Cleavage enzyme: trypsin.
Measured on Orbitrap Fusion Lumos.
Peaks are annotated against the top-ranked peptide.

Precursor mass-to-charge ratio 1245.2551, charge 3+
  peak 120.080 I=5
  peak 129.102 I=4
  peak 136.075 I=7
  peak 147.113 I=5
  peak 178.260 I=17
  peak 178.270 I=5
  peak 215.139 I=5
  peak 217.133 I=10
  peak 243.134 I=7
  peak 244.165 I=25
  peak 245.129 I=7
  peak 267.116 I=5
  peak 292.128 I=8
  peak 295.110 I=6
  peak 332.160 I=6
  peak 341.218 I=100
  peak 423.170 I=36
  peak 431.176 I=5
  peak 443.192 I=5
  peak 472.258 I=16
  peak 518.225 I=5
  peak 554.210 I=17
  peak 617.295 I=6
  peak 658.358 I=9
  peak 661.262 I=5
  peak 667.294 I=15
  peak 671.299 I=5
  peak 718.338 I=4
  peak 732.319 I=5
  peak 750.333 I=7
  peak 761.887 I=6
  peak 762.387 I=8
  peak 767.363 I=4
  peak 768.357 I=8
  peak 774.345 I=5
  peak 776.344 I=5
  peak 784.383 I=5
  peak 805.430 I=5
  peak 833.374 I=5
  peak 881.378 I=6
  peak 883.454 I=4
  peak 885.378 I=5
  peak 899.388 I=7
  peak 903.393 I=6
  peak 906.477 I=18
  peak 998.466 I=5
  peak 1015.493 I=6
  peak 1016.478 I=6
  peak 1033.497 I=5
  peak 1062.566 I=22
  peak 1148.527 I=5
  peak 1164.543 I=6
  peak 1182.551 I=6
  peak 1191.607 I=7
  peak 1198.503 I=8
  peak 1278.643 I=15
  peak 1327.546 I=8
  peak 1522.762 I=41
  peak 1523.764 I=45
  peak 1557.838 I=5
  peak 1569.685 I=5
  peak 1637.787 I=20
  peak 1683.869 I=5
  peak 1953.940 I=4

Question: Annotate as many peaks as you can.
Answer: 147.113 = y1, 244.165 = y2, 341.218 = y3, 472.258 = y4, 658.358 = y6, 805.430 = y7, 906.477 = y8, 1062.566 = y10, 1191.607 = y11, 1278.643 = y12, 1522.762 = y14, 761.887 = y14^2, 1637.787 = y15, 295.110 = b2, 423.170 = b3, 554.210 = b4, 667.294 = b5, 899.388 = b7, 1198.503 = b11, 1327.546 = b12, 1569.685 = b14, 129.102 = y1-18, 750.333 = b6-18, 881.378 = b7-18, 267.116 = a2, 215.139 = internal-IT, 217.133 = internal-PF-28, 243.134 = internal-EL, 245.129 = internal-PF, 292.128 = internal-YQ, 332.160 = internal-PFS, 431.176 = internal-DSLD, 518.225 = internal-PFSEG, 617.295 = internal-PFSEGV, 120.080 = immonium F, 136.075 = immonium Y, 762.387 = y14^2 13C, 1523.764 = y14 13C

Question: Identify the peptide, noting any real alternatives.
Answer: MYQMITMGGNAELELVDSLDPFSEGVTFSVMPPK (confident)

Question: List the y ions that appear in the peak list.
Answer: y1, y2, y3, y4, y6, y7, y8, y10, y11, y12, y14 and y15.

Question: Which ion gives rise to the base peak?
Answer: m/z 341.218 is y3: the last 3 residues (PPK), charge 1+.

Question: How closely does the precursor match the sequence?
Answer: A theoretical m/z of 1245.2551 puts the error at 0.0 ppm.

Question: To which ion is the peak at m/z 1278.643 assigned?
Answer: m/z 1278.643 is due to y12, that is, the last 12 residues (SEGVTFSVMPPK), charge 1+.